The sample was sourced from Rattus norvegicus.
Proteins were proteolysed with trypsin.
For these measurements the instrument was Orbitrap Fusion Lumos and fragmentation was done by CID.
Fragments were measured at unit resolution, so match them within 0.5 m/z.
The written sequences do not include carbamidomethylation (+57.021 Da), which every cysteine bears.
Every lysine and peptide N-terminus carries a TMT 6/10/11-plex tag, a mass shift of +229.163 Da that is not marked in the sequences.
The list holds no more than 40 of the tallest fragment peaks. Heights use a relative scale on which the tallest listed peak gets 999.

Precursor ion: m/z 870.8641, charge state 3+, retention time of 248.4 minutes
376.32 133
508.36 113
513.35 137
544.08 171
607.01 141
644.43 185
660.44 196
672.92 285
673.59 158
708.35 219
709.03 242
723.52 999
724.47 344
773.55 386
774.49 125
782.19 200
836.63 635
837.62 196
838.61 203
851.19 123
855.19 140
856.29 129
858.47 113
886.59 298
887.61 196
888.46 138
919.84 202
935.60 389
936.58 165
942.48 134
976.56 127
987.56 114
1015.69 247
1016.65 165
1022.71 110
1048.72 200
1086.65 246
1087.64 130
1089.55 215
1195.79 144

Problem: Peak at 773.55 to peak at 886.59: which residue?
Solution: The gap is 113.04, which matches leucine or isoleucine (L/I), residue mass 113.08.

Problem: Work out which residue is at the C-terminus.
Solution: That is lysine (K).

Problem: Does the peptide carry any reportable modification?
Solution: No, none.

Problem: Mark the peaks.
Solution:
y1 376.32
y2 513.35
y4 723.52
y5 836.63
y6 935.60
y7 1048.72
y8 1195.79
y16^2 919.84
y17^2 976.56
b4 660.44
b5 773.55
b6 886.59
b7 1015.69
b8 1086.65
b11^2 644.43
b12^2 672.92
b13^2 708.35
b14^2 782.19
b15^2 838.61
b10-H2O^2 607.01
y4 13C 724.47
b5 13C 774.49
y5 13C 837.62
b6 13C 887.61
y6 13C 936.58
b7 13C 1016.65
b8 13C 1087.64

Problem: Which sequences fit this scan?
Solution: FVAIIIEASGGGAFLVLPLHK [99%]

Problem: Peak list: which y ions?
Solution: y1, y2, y4, y5, y6, y7, y8, y16 and y17.

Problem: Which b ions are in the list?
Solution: b4, b5, b6, b7, b8, b11, b12, b13, b14 and b15.